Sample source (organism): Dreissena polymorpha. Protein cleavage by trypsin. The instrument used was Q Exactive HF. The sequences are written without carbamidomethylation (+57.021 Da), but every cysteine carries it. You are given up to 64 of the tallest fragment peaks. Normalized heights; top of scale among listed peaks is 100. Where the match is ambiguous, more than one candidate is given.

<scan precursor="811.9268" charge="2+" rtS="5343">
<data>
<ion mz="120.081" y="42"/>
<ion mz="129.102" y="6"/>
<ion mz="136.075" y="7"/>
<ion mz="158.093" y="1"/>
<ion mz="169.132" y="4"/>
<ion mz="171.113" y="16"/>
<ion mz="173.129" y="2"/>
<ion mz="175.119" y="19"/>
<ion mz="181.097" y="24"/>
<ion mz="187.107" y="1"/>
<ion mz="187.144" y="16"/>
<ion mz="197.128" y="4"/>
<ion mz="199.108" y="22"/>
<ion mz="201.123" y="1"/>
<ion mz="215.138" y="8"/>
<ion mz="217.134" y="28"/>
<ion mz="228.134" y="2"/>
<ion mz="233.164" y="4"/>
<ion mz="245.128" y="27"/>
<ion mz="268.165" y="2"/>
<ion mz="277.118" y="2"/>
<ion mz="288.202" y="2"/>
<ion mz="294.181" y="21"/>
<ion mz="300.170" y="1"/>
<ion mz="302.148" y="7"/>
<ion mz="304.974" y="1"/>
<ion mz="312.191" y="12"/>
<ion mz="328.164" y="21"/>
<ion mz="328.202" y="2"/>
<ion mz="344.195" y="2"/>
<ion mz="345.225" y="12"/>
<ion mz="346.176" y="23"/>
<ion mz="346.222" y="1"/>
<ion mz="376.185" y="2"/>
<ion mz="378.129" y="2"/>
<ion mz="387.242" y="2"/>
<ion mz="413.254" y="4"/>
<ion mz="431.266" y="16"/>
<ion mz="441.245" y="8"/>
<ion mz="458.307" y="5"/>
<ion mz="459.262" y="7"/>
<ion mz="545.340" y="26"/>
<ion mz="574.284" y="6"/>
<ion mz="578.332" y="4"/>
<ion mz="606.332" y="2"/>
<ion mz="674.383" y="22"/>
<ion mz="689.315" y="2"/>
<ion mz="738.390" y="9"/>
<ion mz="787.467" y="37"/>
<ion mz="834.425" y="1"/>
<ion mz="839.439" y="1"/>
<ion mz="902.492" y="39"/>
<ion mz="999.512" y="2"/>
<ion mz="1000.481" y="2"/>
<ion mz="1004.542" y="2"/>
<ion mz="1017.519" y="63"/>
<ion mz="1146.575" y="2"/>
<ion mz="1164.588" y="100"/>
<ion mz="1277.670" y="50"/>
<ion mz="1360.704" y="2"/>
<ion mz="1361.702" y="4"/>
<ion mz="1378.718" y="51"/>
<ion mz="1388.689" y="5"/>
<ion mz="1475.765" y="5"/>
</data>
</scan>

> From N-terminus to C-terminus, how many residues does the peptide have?
It contains 14 residues.

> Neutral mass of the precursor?
The value is 1621.839 Da, the product of (m/z − 1.00728) and 2.

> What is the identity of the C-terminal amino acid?
That is arginine (R).

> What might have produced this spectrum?
FPTLFDDLESIGIR
How sure: confident

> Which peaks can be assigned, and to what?
175.119 [y_1], 288.202 [y_2], 345.225 [y_3], 458.307 [y_4], 545.340 [y_5], 674.383 [y_6], 787.467 [y_7], 902.492 [y_8], 1017.519 [y_9], 1164.588 [y_10], 1277.670 [y_11], 1378.718 [y_12], 1475.765 [y_13], 738.390 [y_13(2+)], 245.128 [b_2], 346.176 [b_3], 459.262 [b_4], 606.332 [b_5], 158.093 [y_1-NH3], 999.512 [y_9-H2O], 1146.575 [y_10-H2O], 574.284 [y_10-NH3(2+)], 1360.704 [y_12-H2O], 1361.702 [y_12-NH3], 328.164 [b_3-H2O], 441.245 [b_4-H2O], 217.134 [a_2], 431.266 [a_4], 578.332 [a_5], 171.113 [int(IG)], 173.129 [int(SI-CO)], 181.097 [int(PT-H2O)], 187.144 [int(TL-CO)], 197.128 [int(TL-H2O)], 199.108 [int(PT)], 201.123 [int(SI)], 215.138 [int(TL)], 294.181 [int(PTL-H2O)], 312.191 [int(PTL)], 376.185 [int(LFD)], 378.129 [int(FDD)], 689.315 [int(PTLFDD)], 120.081 [immonium F]

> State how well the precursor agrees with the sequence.
The expected m/z is 811.9249, making the error +2.4 ppm.